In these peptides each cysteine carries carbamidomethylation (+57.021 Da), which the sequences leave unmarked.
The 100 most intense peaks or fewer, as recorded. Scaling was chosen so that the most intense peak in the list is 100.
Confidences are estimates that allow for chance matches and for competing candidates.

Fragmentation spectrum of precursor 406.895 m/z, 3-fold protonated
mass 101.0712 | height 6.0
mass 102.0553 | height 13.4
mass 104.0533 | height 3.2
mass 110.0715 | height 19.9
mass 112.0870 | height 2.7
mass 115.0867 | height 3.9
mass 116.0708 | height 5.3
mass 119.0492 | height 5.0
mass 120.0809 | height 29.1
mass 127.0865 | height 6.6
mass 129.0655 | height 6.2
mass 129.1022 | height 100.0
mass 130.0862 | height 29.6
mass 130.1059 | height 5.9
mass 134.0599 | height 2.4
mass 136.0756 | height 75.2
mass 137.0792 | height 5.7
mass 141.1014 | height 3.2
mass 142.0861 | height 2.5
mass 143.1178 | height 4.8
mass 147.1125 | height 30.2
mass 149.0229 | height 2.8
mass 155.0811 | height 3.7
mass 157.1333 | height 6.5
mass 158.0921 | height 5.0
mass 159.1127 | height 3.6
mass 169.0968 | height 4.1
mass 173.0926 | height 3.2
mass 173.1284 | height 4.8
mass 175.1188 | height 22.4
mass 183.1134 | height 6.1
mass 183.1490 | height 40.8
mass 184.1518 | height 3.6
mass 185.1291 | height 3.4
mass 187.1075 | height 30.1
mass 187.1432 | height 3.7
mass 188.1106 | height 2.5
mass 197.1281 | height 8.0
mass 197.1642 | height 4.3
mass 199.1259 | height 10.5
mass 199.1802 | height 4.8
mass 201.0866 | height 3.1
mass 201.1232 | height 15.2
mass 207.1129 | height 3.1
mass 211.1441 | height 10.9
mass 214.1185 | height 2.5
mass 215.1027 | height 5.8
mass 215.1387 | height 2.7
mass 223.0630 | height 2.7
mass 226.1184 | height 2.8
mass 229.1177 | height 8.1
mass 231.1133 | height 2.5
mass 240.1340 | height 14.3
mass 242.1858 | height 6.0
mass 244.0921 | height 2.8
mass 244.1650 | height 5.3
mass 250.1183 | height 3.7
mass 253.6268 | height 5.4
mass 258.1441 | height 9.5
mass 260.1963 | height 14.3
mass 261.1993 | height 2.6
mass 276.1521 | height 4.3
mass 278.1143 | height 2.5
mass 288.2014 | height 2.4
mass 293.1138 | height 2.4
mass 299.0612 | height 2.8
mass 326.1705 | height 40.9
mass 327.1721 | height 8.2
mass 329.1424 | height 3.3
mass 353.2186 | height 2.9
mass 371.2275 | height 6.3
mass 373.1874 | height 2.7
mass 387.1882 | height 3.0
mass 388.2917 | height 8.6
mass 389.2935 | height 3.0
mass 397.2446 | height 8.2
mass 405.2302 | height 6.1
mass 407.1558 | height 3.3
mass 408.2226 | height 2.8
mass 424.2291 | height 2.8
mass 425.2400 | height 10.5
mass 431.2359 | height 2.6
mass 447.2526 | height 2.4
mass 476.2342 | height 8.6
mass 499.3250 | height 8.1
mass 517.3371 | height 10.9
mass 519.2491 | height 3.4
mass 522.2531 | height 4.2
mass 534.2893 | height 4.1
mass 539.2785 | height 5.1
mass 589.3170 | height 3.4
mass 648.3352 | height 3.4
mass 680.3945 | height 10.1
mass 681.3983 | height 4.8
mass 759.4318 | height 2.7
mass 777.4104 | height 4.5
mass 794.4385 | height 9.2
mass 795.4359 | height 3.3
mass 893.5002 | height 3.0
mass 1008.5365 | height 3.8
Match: PIDVNYEKLK (confident, 99%)
Chemical formula: C56H91N13O17
Cleavages seen: 8 of 9
From protein: Poly [ADP-ribose] polymerase 1 (PARP1, P09874)
Location: 789-798
Species: Homo sapiens
Residues the ladder does not order: P1-I2
Fragment matches:
147.11: y1
260.20: y2
388.29: y3
517.34: y4
680.39: y5
794.44: y6
893.50: y7
447.25: y7++
1008.54: y8
211.14: b2
326.17: b3
425.24: b4
539.28: b5
129.10: y1-H2O
130.09: y1-NH3
242.19: y2-H2O
499.33: y4-H2O
777.41: y6-NH3
522.25: b5-NH3
183.15: a2
397.24: a4
329.14: internal DVN
353.22: internal EKL-H2O
371.23: internal EKL
407.16: internal NYE
534.29: internal YEKL
102.06: immonium E
136.08: immonium Y
130.11: y1-H2O M+1
137.08: immonium Y M+1
184.15: a2 M+1
261.20: y2 M+1
327.17: b3 M+1
389.29: y3 M+1
681.40: y5 M+1
795.44: y6 M+1

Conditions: This one is from Homo sapiens. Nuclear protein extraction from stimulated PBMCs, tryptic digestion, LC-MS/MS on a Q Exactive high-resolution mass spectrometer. The sample: material: peripheral blood mononuclear cells; treatment: inflammatory stimulation; extract: nuclear proteins; method: Q Exactive LC-MS/MS. Fragmentation mode: HCD.